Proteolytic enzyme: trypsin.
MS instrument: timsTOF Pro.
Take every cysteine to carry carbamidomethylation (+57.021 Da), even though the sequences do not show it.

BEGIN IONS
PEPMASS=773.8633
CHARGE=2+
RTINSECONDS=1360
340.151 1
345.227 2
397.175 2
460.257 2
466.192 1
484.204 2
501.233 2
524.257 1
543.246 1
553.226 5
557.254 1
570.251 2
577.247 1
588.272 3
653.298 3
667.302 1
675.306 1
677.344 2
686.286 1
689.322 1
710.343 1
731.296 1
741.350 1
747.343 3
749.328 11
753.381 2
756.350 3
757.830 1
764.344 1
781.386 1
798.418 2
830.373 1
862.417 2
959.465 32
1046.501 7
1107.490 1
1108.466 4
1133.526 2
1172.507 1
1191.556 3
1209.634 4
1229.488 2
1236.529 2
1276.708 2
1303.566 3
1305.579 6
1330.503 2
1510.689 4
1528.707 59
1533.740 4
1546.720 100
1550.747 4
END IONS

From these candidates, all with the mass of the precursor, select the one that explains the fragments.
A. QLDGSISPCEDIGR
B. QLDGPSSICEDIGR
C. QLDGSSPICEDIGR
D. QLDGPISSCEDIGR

Chosen: C (QLDGSSPICEDIGR).

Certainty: confident, 99%
Assignments: b3-NH3 340.151, y3 345.227, b4-NH3 397.175, y4 460.257, b5-NH3 484.204, b5 501.233, b6-H2O 570.251, b6 588.272, y12++ 653.298, b7-H2O 667.302, y6 749.328, b8-NH3 781.386, b8 798.418, y7 862.417, y8 959.465, y9 1046.501, y10 1133.526, y12 1305.579, parent 1546.720